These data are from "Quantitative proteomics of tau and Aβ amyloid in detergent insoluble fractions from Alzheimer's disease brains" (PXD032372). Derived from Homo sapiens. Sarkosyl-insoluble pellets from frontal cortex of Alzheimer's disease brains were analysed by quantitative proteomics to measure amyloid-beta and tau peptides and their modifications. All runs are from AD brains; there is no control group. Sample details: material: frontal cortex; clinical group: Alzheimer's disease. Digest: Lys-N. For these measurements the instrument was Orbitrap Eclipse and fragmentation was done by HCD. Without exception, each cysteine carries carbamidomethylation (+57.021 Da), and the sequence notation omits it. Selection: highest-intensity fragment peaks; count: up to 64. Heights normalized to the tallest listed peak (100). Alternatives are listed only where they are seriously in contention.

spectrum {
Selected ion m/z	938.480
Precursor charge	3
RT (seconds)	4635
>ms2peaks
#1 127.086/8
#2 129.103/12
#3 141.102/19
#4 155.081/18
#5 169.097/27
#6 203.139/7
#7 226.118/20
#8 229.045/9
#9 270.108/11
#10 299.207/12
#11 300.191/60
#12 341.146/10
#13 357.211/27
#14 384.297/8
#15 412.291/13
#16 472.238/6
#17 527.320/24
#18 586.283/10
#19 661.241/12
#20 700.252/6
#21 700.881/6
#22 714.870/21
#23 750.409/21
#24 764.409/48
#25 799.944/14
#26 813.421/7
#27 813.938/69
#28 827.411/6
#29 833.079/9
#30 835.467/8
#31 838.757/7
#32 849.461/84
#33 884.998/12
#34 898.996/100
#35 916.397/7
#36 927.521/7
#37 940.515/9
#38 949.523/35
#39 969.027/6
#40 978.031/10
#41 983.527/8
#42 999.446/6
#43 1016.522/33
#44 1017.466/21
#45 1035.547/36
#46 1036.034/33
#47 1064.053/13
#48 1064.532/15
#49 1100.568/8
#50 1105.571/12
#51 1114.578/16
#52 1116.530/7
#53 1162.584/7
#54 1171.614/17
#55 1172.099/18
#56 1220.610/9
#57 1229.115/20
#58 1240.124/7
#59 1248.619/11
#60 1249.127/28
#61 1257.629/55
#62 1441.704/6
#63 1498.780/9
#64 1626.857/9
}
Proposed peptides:
  KGIIDSTVSDQRQVVAVTGDGTNDGPAL	99%
Chemical formula: C117H197N35O45; Calculated mass: 2812.4203 Da; Matched intensity: 78%; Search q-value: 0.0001; Neutral mass: 2812.418 Da
Peak assignments:
mz,ion
127.09,GP-CO internal
141.10,b3-H2O^2
155.08,GP internal
169.10,b2-NH3
203.14,y2
226.12,GPA internal
270.11,DGP internal
299.21,b3
300.19,y3
341.15,DGPA internal
357.21,y4
384.30,a4
412.29,b4
472.24,y5
527.32,b5
586.28,y6
714.87,b13^2
764.41,b14^2
813.94,b15^2
849.46,b16^2
899.00,b17^2
916.40,y10
940.52,b18-H2O^2
949.52,b18^2
969.03,b19-H2O^2
978.03,b19^2
999.45,y11-H2O
1016.52,b10
1035.55,b20^2
1064.05,b21^2
1105.57,b22-H2O^2
1114.58,b22^2
1116.53,y12
1162.58,b23-H2O^2
1171.61,b23^2
1220.61,b24-NH3^2
1229.12,b24^2
1248.62,b25-H2O^2
1249.13,b25-NH3^2
1257.63,b25^2
1626.86,b15